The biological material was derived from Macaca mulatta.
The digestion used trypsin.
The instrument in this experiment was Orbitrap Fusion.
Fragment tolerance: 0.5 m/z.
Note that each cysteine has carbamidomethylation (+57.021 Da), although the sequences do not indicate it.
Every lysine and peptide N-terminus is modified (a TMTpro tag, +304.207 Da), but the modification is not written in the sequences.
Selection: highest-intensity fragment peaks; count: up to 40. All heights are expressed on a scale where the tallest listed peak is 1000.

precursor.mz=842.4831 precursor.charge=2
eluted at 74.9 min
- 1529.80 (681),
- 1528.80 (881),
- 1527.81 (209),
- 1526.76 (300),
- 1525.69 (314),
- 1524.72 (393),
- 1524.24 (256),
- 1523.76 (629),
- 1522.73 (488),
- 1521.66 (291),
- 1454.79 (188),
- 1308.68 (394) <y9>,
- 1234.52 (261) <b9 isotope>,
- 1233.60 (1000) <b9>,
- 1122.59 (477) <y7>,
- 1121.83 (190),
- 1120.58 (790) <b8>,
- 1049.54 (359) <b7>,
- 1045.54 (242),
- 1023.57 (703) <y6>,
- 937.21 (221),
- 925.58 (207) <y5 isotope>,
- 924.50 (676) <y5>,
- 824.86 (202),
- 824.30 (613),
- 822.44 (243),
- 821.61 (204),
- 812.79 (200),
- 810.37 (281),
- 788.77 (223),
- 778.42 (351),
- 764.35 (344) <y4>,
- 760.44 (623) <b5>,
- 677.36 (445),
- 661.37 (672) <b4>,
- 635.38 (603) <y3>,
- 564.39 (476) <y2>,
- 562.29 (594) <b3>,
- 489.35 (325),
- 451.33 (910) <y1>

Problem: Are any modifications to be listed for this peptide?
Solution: No, there is none to report.

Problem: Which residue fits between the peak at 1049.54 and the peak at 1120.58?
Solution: Observed difference: 71.04. Matching residue: alanine (A). Residue mass: 71.04.

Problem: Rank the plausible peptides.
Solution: AGEVVCEALK
P(correct): 0.99
Also possible: none

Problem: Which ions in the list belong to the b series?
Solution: b3, b4, b5, b7, b8 and b9.

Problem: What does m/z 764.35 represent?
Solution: m/z 764.35 corresponds to y4, i.e. the last 4 residues (EALK), charge 1+.

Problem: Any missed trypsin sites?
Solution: Missed cleavages: none.

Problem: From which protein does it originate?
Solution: Inositol-1-monophosphatase (IMPA1, A0A1D5R7P5), residues 71 to 80; the same sequence is also encoded elsewhere (other genes: 1).